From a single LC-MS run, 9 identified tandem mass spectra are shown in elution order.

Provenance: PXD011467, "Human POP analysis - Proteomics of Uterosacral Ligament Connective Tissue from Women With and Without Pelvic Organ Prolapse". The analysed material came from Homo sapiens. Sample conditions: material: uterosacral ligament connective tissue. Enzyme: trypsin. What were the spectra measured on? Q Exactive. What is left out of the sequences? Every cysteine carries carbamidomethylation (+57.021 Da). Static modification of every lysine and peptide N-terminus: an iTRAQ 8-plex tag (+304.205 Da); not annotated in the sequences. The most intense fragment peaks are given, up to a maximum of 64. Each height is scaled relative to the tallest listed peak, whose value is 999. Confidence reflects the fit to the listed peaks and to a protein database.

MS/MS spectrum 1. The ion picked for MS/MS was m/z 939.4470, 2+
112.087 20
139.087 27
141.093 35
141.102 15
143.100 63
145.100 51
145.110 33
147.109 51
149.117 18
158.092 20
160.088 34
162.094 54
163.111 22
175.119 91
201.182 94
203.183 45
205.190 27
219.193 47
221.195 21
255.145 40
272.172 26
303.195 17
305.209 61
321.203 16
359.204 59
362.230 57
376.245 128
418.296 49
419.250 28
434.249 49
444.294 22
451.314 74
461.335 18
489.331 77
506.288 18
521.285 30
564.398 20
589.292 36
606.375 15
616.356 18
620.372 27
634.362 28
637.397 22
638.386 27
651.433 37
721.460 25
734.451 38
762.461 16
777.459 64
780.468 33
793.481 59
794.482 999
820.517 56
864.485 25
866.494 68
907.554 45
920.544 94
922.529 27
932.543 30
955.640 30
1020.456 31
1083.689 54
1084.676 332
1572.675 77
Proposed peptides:
- GGSTSYGTGSETESPR isolated at M+1	strong
Elemental formula: C69[13C]7H121N22[15N]O32
Monoisotopic mass: 1875.8753 Da
Share of listed intensity explained: 13%
Precursor neutral mass: 1876.879 Da (M+1 peak)
Fragment assignments:
112.087 20 imm. R-NH3
139.087 27 ?
141.093 35 ?
141.102 15 ?
143.100 63 ?
145.100 51 ?
145.110 33 ?
147.109 51 ?
149.117 18 ?
158.092 20 y1-NH3
160.088 34 ?
162.094 54 ?
163.111 22 ?
175.119 91 y1
201.182 94 ?
203.183 45 ?
205.190 27 ?
219.193 47 ?
221.195 21 ?
255.145 40 y2-NH3
272.172 26 y2
303.195 17 ?
305.209 61 intact tag
321.203 16 ?
359.204 59 y3
362.230 57 b1
376.245 128 ?
418.296 49 ?
419.250 28 b2
434.249 49 ?
444.294 22 ?
451.314 74 ?
461.335 18 ?
489.331 77 ?
506.288 18 b3
521.285 30 ?
564.398 20 ?
589.292 36 y5
606.375 15 ?
616.356 18 ?
620.372 27 ?
634.362 28 ?
637.397 22 ?
638.386 27 ?
651.433 37 ?
721.460 25 ?
734.451 38 ?
762.461 16 ?
777.459 64 ?
780.468 33 ?
793.481 59 ?
794.482 999 ?
820.517 56 ?
864.485 25 ?
866.494 68 ?
907.554 45 ?
920.544 94 ?
922.529 27 ?
932.543 30 ?
955.640 30 ?
1020.456 31 y10
1083.689 54 ?
1084.676 332 ?
1572.675 77 ?

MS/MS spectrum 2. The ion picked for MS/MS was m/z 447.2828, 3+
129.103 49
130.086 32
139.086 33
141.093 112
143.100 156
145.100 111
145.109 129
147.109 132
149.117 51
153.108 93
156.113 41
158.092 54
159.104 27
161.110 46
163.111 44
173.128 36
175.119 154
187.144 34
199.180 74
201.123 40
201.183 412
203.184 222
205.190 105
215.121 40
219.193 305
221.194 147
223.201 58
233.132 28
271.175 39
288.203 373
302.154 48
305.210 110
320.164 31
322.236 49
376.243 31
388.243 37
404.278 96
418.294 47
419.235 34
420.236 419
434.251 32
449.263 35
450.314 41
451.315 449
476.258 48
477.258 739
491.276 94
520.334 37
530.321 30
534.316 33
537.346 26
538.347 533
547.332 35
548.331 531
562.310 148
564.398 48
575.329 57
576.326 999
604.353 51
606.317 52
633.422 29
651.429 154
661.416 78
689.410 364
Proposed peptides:
- N(deam)GVILSK	very strong
Elemental formula: C46[13C]14H106N14[15N]2O17
Monoisotopic mass: 1338.8332 Da
Share of listed intensity explained: 52%
Precursor neutral mass: 1338.827 Da
Fragment assignments:
129.103 49 ?
130.086 32 ?
139.086 33 ?
141.093 112 ?
143.100 156 ?
145.100 111 ?
145.109 129 ?
147.109 132 ?
149.117 51 ?
153.108 93 ?
156.113 41 ?
158.092 54 ?
159.104 27 ?
161.110 46 ?
163.111 44 ?
173.128 36 int LS-CO
175.119 154 ?
187.144 34 ?
199.180 74 ?
201.123 40 int LS
201.183 412 ?
203.184 222 ?
205.190 105 ?
215.121 40 ?
219.193 305 ?
221.194 147 ?
223.201 58 ?
233.132 28 ?
271.175 39 ?
288.203 373 ?
302.154 48 ?
305.210 110 intact tag
320.164 31 ?
322.236 49 ?
376.243 31 ?
388.243 37 ?
404.278 96 ?
418.294 47 ?
419.235 34 ?
420.236 419 b1
434.251 32 ?
449.263 35 a2
450.314 41 ?
451.315 449 y1
476.258 48 ?
477.258 739 b2
491.276 94 ?
520.334 37 y2-H2O
530.321 30 ?
534.316 33 ?
537.346 26 ?
538.347 533 y2
547.332 35 ?
548.331 531 a3
562.310 148 ?
564.398 48 ?
575.329 57 ?
576.326 999 b3
604.353 51 ?
606.317 52 ?
633.422 29 y3-H2O
651.429 154 y3
661.416 78 a4
689.410 364 b4

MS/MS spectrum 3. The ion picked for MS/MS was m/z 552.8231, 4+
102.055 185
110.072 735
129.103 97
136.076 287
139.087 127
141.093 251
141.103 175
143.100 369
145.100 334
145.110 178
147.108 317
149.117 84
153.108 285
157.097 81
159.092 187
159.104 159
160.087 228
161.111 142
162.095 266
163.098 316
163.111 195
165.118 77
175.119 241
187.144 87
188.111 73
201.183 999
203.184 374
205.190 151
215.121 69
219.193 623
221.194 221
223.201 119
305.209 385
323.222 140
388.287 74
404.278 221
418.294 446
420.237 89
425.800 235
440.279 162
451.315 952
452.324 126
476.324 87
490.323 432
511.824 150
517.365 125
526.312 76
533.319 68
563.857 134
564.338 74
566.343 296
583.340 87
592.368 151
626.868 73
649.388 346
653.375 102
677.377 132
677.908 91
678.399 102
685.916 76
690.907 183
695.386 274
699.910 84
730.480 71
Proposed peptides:
- LKEFGNTLEDK isolated at M+2	strong
- LKEFGN(deam)TLEDK isolated at M+1	very weak
Either deamidation, or the instrument picked a heavier isotope.
Elemental formula: C78[13C]21H164N23[15N]3O29
Monoisotopic mass: 2205.2773 Da
Share of listed intensity explained: 30%
Precursor neutral mass: 2207.263 Da (M+2 peak)
Fragment assignments, taking the likeliest candidate:
102.055 185 imm. E
110.072 735 ?
129.103 97 ?
136.076 287 ?
139.087 127 ?
141.093 251 ?
141.103 175 ?
143.100 369 ?
145.100 334 ?
145.110 178 ?
147.108 317 ?
149.117 84 ?
153.108 285 ?
157.097 81 ?
159.092 187 ?
159.104 159 ?
160.087 228 ?
161.111 142 ?
162.095 266 ?
163.098 316 ?
163.111 195 ?
165.118 77 ?
175.119 241 ?
187.144 87 ?
188.111 73 ?
201.183 999 ?
203.184 374 ?
205.190 151 ?
215.121 69 ?
219.193 623 ?
221.194 221 ?
223.201 119 ?
305.209 385 intact tag
323.222 140 ?
388.287 74 ?
404.278 221 ?
418.294 446 b1
420.237 89 ?
425.800 235 b2++
440.279 162 ?
451.315 952 y1
452.324 126 ?
476.324 87 ?
490.323 432 b3++
511.824 150 ?
517.365 125 ?
526.312 76 ?
533.319 68 ?
563.857 134 b4++
564.338 74 ?
566.343 296 y2
583.340 87 ?
592.368 151 b5++
626.868 73 ?
649.388 346 b6++
653.375 102 ?
677.377 132 y3-H2O
677.908 91 ?
678.399 102 ?
685.916 76 ?
690.907 183 b7-H2O++
695.386 274 y3
699.910 84 b7++
730.480 71 ?

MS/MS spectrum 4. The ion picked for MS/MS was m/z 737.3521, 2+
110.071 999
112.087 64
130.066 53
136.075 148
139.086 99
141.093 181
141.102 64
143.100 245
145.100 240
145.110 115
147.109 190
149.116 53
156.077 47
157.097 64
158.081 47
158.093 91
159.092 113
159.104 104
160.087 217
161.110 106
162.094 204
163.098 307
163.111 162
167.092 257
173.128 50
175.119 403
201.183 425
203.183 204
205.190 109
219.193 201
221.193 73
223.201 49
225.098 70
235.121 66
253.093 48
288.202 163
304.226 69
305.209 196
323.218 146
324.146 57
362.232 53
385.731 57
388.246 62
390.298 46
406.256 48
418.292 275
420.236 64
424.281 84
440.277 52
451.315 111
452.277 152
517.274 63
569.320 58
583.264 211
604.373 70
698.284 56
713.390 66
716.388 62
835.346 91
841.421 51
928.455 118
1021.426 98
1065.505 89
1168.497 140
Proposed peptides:
- FWHDTCFR isolated at M+1	very strong
Elemental formula: C61[13C]7H93N18[15N]O16S
Monoisotopic mass: 1471.6974 Da
Share of listed intensity explained: 30%
Precursor neutral mass: 1472.690 Da (M+1 peak)
Fragment assignments:
110.071 999 imm. H
112.087 64 imm. R-NH3
130.066 53 ?
136.075 148 ?
139.086 99 ?
141.093 181 ?
141.102 64 ?
143.100 245 ?
145.100 240 ?
145.110 115 ?
147.109 190 ?
149.116 53 ?
156.077 47 ?
157.097 64 ?
158.081 47 ?
158.093 91 y1-NH3
159.092 113 imm. W
159.104 104 ?
160.087 217 ?
161.110 106 ?
162.094 204 ?
163.098 307 ?
163.111 162 ?
167.092 257 ?
173.128 50 ?
175.119 403 y1
201.183 425 ?
203.183 204 ?
205.190 109 ?
219.193 201 ?
221.193 73 ?
223.201 49 ?
225.098 70 ?
235.121 66 ?
253.093 48 ?
288.202 163 ?
304.226 69 ?
305.209 196 intact tag
323.218 146 ?
324.146 57 ?
362.232 53 ?
385.731 57 ?
388.246 62 ?
390.298 46 ?
406.256 48 ?
418.292 275 ?
420.236 64 ?
424.281 84 a1
440.277 52 ?
451.315 111 ?
452.277 152 b1
517.274 63 ?
569.320 58 ?
583.264 211 y4
604.373 70 ?
698.284 56 y5
713.390 66 ?
716.388 62 ?
835.346 91 y6
841.421 51 ?
928.455 118 ?
1021.426 98 y7
1065.505 89 ?
1168.497 140 ?

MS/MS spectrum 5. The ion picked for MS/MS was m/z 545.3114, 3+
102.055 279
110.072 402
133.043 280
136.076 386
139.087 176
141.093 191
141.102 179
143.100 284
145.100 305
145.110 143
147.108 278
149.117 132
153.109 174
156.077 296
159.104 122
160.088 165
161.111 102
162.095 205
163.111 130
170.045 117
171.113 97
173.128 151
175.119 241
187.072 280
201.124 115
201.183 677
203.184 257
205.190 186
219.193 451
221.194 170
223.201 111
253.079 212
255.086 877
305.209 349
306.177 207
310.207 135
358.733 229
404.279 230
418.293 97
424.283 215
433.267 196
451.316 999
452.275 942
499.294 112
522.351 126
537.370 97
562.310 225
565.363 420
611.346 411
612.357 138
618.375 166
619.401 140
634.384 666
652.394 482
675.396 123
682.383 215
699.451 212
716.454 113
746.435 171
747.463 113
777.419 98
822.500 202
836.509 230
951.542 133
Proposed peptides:
- FISLGEACK isolated at M+1	very strong
Elemental formula: C59[13C]14H121N17[15N]2O20S
Monoisotopic mass: 1631.9166 Da
Share of listed intensity explained: 37%
Precursor neutral mass: 1632.912 Da (M+1 peak)
Fragment assignments:
102.055 279 imm. E
110.072 402 ?
133.043 280 imm. C(cam)
136.076 386 ?
139.087 176 ?
141.093 191 ?
141.102 179 ?
143.100 284 ?
145.100 305 ?
145.110 143 ?
147.108 278 ?
149.117 132 ?
153.109 174 ?
156.077 296 ?
159.104 122 ?
160.088 165 ?
161.111 102 ?
162.095 205 ?
163.111 130 ?
170.045 117 ?
171.113 97 ?
173.128 151 ?
175.119 241 ?
187.072 280 ?
201.124 115 ?
201.183 677 ?
203.184 257 ?
205.190 186 ?
219.193 451 ?
221.194 170 ?
223.201 111 ?
253.079 212 ?
255.086 877 ?
305.209 349 intact tag
306.177 207 y2++
310.207 135 ?
358.733 229 ?
404.279 230 ?
418.293 97 ?
424.283 215 a1
433.267 196 ?
451.316 999 y1
452.275 942 b1
499.294 112 ?
522.351 126 ?
537.370 97 a2
562.310 225 ?
565.363 420 b2
611.346 411 y2
612.357 138 ?
618.375 166 ?
619.401 140 ?
634.384 666 b3-H2O
652.394 482 b3
675.396 123 ?
682.383 215 y3
699.451 212 ?
716.454 113 ?
746.435 171 ?
747.463 113 b4-H2O
777.419 98 ?
822.500 202 b5
836.509 230 ?
951.542 133 b6

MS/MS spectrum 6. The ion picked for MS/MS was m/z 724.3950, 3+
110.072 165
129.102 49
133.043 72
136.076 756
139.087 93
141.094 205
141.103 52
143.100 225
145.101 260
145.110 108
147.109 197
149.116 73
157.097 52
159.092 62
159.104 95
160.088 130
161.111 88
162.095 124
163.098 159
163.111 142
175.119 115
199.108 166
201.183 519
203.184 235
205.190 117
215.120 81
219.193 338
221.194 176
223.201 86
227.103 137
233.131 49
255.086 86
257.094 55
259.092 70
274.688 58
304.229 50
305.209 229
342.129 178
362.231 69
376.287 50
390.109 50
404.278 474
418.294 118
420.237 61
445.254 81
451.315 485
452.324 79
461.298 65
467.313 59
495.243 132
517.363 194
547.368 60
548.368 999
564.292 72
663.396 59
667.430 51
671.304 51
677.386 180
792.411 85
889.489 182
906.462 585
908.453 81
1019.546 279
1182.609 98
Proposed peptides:
- VLCGGDIYVPEDPK isolated at M+1	very strong
Elemental formula: C83[13C]14H156N22[15N]2O29S
Monoisotopic mass: 2169.1601 Da
Share of listed intensity explained: 50%
Precursor neutral mass: 2170.163 Da (M+1 peak)
Fragment assignments:
110.072 165 ?
129.102 49 ?
133.043 72 imm. C(cam)
136.076 756 imm. Y
139.087 93 ?
141.094 205 ?
141.103 52 ?
143.100 225 ?
145.101 260 ?
145.110 108 ?
147.109 197 ?
149.116 73 ?
157.097 52 ?
159.092 62 ?
159.104 95 ?
160.088 130 ?
161.111 88 ?
162.095 124 ?
163.098 159 ?
163.111 142 ?
175.119 115 ?
199.108 166 int PE-CO
201.183 519 ?
203.184 235 ?
205.190 117 ?
215.120 81 ?
219.193 338 ?
221.194 176 ?
223.201 86 ?
227.103 137 int PE
233.131 49 ?
255.086 86 ?
257.094 55 ?
259.092 70 ?
274.688 58 y2++
304.229 50 ?
305.209 229 intact tag
342.129 178 int PED
362.231 69 ?
376.287 50 a1
390.109 50 int CGGD
404.278 474 b1
418.294 118 ?
420.237 61 ?
445.254 81 ?
451.315 485 y1
452.324 79 ?
461.298 65 ?
467.313 59 ?
495.243 132 ?
517.363 194 b2
547.368 60 ?
548.368 999 y2
564.292 72 ?
663.396 59 y3
667.430 51 ?
671.304 51 ?
677.386 180 b3
792.411 85 ?
889.489 182 y5
906.462 585 b6
908.453 81 ?
1019.546 279 b7
1182.609 98 b8

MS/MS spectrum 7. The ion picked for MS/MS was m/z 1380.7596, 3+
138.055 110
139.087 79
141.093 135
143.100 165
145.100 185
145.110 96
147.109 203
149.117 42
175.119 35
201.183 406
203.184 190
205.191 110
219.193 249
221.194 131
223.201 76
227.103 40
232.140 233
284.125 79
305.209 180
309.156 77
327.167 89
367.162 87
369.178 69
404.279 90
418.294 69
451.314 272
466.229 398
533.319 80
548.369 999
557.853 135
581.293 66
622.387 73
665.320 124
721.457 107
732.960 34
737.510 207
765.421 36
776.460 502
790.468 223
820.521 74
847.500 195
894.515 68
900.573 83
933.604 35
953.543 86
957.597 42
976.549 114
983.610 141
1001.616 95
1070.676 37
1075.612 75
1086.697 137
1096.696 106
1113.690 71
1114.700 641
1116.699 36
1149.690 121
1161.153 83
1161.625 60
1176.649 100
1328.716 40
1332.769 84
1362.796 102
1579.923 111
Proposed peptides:
- KYTLPPGVDPTQVSSSLSPEGTLTVEAPMPK isolated at M+1	strong
Elemental formula: C164[13C]21H304N43[15N]3O57S
Monoisotopic mass: 4138.2640 Da
Share of listed intensity explained: 55%
Precursor neutral mass: 4139.257 Da (M+1 peak)
Fragment assignments:
138.055 110 ?
139.087 79 ?
141.093 135 ?
143.100 165 ?
145.100 185 ?
145.110 96 ?
147.109 203 ?
149.117 42 ?
175.119 35 ?
201.183 406 ?
203.184 190 ?
205.191 110 ?
219.193 249 ?
221.194 131 ?
223.201 76 ?
227.103 40 int PE
232.140 233 ?
284.125 79 int PEG
305.209 180 intact tag
309.156 77 int PTQ-H2O
327.167 89 int PTQ
367.162 87 ?
369.178 69 int PGVD
404.279 90 ?
418.294 69 ?
451.314 272 y1
466.229 398 int PPGVD
533.319 80 ?
548.369 999 y2
557.853 135 b4++
581.293 66 ?
622.387 73 ?
665.320 124 ?
721.457 107 ?
732.960 34 b8++
737.510 207 b1
765.421 36 ?
776.460 502 y4
790.468 223 b9++
820.521 74 ?
847.500 195 y5
894.515 68 ?
900.573 83 b2
933.604 35 ?
953.543 86 b12++
957.597 42 ?
976.549 114 y6
983.610 141 b3-H2O
1001.616 95 b3
1070.676 37 ?
1075.612 75 y7
1086.697 137 ?
1096.696 106 b4-H2O
1113.690 71 ?
1114.700 641 b4
1116.699 36 ?
1149.690 121 ?
1161.153 83 ?
1161.625 60 ?
1176.649 100 y8
1328.716 40 ?
1332.769 84 ?
1362.796 102 ?
1579.923 111 b9

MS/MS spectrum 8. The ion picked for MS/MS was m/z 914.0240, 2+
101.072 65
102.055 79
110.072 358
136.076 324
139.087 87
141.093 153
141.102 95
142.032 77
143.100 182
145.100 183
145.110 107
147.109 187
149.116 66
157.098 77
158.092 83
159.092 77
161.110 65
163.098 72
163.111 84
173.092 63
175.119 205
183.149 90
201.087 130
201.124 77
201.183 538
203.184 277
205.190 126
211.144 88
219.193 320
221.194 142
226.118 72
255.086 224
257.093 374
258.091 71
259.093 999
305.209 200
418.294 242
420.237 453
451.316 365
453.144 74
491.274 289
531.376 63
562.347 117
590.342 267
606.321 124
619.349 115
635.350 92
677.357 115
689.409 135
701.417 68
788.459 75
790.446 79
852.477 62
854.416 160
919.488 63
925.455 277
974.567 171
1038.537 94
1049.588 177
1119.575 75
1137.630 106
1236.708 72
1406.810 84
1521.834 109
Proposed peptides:
- DAVVYPILVEFTR isolated at M+1	very strong
Elemental formula: C79[13C]7H136N19[15N]O23
Monoisotopic mass: 1825.0292 Da
Share of listed intensity explained: 23%
Precursor neutral mass: 1826.033 Da (M+1 peak)
Fragment assignments:
101.072 65 ?
102.055 79 imm. E
110.072 358 ?
136.076 324 imm. Y
139.087 87 ?
141.093 153 ?
141.102 95 ?
142.032 77 ?
143.100 182 ?
145.100 183 ?
145.110 107 ?
147.109 187 ?
149.116 66 ?
157.098 77 ?
158.092 83 y1-NH3
159.092 77 ?
161.110 65 ?
163.098 72 ?
163.111 84 ?
173.092 63 ?
175.119 205 y1
183.149 90 ?
201.087 130 ?
201.124 77 ?
201.183 538 ?
203.184 277 ?
205.190 126 ?
211.144 88 ?
219.193 320 ?
221.194 142 ?
226.118 72 ?
255.086 224 ?
257.093 374 ?
258.091 71 ?
259.093 999 ?
305.209 200 ?
418.294 242 ?
420.237 453 b1
451.316 365 ?
453.144 74 ?
491.274 289 b2
531.376 63 ?
562.347 117 a3
590.342 267 b3
606.321 124 ?
619.349 115 ?
635.350 92 ?
677.357 115 ?
689.409 135 b4
701.417 68 ?
788.459 75 ?
790.446 79 ?
852.477 62 b5
854.416 160 ?
919.488 63 ?
925.455 277 ?
974.567 171 y8
1038.537 94 ?
1049.588 177 ?
1119.575 75 ?
1137.630 106 y9
1236.708 72 y10
1406.810 84 y12
1521.834 109 ?

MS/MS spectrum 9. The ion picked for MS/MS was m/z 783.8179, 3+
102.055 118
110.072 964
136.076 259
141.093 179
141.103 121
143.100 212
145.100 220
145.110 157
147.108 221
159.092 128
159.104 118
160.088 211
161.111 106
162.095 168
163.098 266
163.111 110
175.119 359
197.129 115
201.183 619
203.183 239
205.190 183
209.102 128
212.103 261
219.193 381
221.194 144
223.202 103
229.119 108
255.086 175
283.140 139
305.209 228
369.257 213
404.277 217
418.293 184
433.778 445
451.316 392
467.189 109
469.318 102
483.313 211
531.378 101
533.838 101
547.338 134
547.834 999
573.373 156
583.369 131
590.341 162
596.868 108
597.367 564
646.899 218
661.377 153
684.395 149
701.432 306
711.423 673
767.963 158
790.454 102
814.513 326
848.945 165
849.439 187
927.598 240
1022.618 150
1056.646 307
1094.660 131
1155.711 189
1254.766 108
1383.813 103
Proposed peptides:
- KEVEVVEIIQATIIR isolated at M+1	very strong
Elemental formula: C92[13C]14H186N26[15N]2O30
Monoisotopic mass: 2347.4300 Da
Share of listed intensity explained: 44%
Precursor neutral mass: 2348.432 Da (M+1 peak)
Fragment assignments:
102.055 118 imm. E
110.072 964 ?
136.076 259 ?
141.093 179 ?
141.103 121 ?
143.100 212 ?
145.100 220 ?
145.110 157 ?
147.108 221 ?
159.092 128 ?
159.104 118 ?
160.088 211 ?
161.111 106 ?
162.095 168 ?
163.098 266 ?
163.111 110 ?
175.119 359 y1
197.129 115 ?
201.183 619 ?
203.183 239 ?
205.190 183 ?
209.102 128 ?
212.103 261 ?
219.193 381 ?
221.194 144 ?
223.202 103 ?
229.119 108 int EV
255.086 175 ?
283.140 139 ?
305.209 228 intact tag
369.257 213 b1++
404.277 217 ?
418.293 184 ?
433.778 445 b2++
451.316 392 ?
467.189 109 ?
469.318 102 ?
483.313 211 b3++
531.378 101 ?
533.838 101 ?
547.338 134 ?
547.834 999 b4++
573.373 156 y5
583.369 131 ?
590.341 162 ?
596.868 108 ?
597.367 564 b5++
646.899 218 b6++
661.377 153 ?
684.395 149 y6-NH3
701.432 306 y6
711.423 673 b7++
767.963 158 b8++
790.454 102 ?
814.513 326 y7
848.945 165 ?
849.439 187 ?
927.598 240 y8
1022.618 150 b13-NH3++
1056.646 307 y9
1094.660 131 b4
1155.711 189 y10
1254.766 108 y11
1383.813 103 y12